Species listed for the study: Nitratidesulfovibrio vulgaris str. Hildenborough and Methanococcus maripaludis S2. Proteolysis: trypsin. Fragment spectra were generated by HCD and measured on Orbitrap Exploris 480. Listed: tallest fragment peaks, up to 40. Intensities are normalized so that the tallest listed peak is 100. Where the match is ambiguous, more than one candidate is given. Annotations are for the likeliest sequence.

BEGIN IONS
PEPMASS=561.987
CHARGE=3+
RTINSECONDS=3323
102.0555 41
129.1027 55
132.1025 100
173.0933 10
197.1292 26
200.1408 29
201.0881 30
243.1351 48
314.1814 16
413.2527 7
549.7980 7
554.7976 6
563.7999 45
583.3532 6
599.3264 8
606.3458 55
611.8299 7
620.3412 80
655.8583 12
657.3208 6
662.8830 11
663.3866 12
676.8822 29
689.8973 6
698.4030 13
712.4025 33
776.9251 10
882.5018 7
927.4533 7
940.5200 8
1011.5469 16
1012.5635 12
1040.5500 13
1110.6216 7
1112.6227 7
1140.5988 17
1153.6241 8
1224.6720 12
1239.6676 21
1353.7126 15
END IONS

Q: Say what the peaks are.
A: 102.0555 is E immonium, 132.1025 is y1, 173.0933 is AE-CO internal, 200.1408 is b2, 201.0881 is AE internal, 243.1351 is y2-H2O, 314.1814 is b3, 413.2527 is b4, 554.7976 is b10-H2O++, 563.7999 is b10++, 611.8299 is b11-NH3++, 620.3412 is b11++, 657.3208 is b6, 676.8822 is b12++, 712.4025 is b13++, 776.9251 is b14++, 1239.6676 is b11

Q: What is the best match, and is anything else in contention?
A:
1) AKNVEDAIRELIAEI	high, 99%

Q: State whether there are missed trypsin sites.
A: Missed sites: 2, after K2 and R9.